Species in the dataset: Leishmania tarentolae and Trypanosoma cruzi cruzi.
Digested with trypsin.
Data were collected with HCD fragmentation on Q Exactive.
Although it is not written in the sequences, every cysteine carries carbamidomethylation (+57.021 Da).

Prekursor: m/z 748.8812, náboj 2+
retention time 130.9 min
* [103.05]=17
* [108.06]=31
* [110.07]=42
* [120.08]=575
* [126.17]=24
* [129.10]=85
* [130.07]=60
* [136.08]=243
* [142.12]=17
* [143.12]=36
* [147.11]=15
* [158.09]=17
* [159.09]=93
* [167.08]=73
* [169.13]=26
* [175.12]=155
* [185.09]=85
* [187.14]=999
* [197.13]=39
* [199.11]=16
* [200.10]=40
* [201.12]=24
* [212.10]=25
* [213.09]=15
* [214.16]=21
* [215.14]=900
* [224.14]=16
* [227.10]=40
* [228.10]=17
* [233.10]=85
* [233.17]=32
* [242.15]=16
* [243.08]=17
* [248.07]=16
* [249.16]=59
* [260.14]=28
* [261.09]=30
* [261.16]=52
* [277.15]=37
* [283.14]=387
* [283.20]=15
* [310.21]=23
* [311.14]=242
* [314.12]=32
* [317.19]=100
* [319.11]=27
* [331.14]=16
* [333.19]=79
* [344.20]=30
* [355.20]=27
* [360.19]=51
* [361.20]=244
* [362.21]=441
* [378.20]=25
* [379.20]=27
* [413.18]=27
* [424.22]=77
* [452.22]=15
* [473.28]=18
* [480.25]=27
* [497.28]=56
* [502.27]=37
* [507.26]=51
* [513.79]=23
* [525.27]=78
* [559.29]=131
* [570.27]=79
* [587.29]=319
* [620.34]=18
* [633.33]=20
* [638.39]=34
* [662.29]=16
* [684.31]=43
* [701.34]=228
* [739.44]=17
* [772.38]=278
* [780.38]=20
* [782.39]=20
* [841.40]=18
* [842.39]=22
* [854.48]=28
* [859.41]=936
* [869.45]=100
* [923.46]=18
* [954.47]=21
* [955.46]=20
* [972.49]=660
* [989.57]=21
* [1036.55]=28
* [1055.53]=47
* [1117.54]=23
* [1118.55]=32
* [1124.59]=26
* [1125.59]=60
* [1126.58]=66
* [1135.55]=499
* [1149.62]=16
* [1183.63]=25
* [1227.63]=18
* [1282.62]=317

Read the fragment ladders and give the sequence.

Precursor: m/z 748.8812; charge: 2+; neutral mass: 1495.748 Da.

From the C-terminus, the y series, with water plus one proton (19.018) as its origin:
y1 175.12: +156.10 = R
y2 361.20: +186.08 = W
y4 587.29: +226.09 = a gap that may be E + P (this step gives no order)
y5 701.34: +114.05 = N
y6 772.38: +71.04 = A
y7 859.41: +87.03 = S
y8 972.49: +113.08 = L/I
y9 1135.55: +163.06 = Y
y10 1282.62: +147.07 = F
Interval from the last y ion to the full peptide (MH+): 214.14 = a gap that may be L/I + T (this step gives no order)

b ions: N-terminus first, starting mass one proton (1.007):
b2 215.14: +214.13 = a gap that may be L/I + T (this step gives no order)
b3 362.21: +147.07 = F
b4 525.27: +163.06 = Y

Putting the steps together: {214.13}FYLSAN{226.09}WR. This is not a full sequence. Mass does not tell L from I, so L stands for either.

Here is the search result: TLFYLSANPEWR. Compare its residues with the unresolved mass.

214.13: TL, 214.132 by calculation
226.09: PE, 226.095 by calculation
The whole peptide comes to 1495.746 Da, against 1495.748 measured.

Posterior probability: 0.99
Annotated peaks:
120.08,imm(F)
136.08,imm(Y)
158.09,y1-NH3
159.09,imm(W)
175.12,y1
187.14,a2
197.13,b2-H2O
199.11,int. PE-CO
201.12,int. LS
212.10,int. NP
215.14,b2
227.10,int. PE
233.17,int. LF-CO
249.16,int. YL-CO
261.16,int. LF
277.15,int. YL
283.14,int. FY-CO
311.14,int. FY
344.20,b3-H2O
361.20,y2
362.21,b3
413.18,int. PEW
424.22,int. LFY
497.28,a4
507.26,b4-H2O
525.27,b4
570.27,y4-NH3
587.29,y4
620.34,b5-H2O
684.31,y5-NH3
701.34,y5
772.38,y6
841.40,y7-H2O
859.41,y7
954.47,y8-H2O
955.46,y8-NH3
972.49,y8
1117.54,y9-H2O
1118.55,b10-H2O
1135.55,y9
1282.62,y10
Likely interfering peptide: EMAQEETLMKWPNVPEWK, 3+, precursor 749.36. Ions: y1 147.11, b2 261.09, y2 333.19, y4 559.29, y7 869.45, y8 1055.53, y9 1183.63